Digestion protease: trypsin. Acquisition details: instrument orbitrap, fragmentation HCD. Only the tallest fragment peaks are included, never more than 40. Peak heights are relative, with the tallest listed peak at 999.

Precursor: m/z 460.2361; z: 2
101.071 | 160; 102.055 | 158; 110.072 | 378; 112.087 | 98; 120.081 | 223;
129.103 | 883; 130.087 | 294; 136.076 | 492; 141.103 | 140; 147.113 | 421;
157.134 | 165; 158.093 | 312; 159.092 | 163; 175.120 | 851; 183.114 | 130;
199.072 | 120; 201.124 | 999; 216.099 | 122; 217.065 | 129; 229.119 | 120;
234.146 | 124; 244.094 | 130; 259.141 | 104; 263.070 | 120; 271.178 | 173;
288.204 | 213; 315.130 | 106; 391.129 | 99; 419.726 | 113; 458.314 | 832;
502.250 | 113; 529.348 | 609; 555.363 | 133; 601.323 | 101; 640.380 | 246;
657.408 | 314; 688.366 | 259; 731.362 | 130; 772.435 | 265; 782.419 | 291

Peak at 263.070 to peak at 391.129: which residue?
The gap amounts to 128.059; the matching residue is glutamine (Q) at residue mass 128.059.

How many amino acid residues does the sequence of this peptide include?
8 residues.

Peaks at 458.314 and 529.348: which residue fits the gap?
Gap: 71.034 | Match: alanine (A) | Residue mass: 71.037

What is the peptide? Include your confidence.
M[Oxidation]DQAGIIR
P(correct): 99%
Competing matches: none

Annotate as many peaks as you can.
101.071 (immonium Q), 112.087 (immonium R-17), 158.093 (y1-17), 175.120 (y1), 199.072 (b2-64), 263.070 (b2), 271.178 (y2-17), 288.204 (y2), 315.130 (internal-DQA), 391.129 (b3), 458.314 (y4), 529.348 (y5), 640.380 (y6-17), 657.408 (y6), 772.435 (y7)

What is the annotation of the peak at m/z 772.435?
The ion y7 gives the peak at m/z 772.435; it corresponds to the last 7 residues (DQAGIIR), charge 1+.

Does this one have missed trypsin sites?
None.

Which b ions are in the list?
b2 and b3.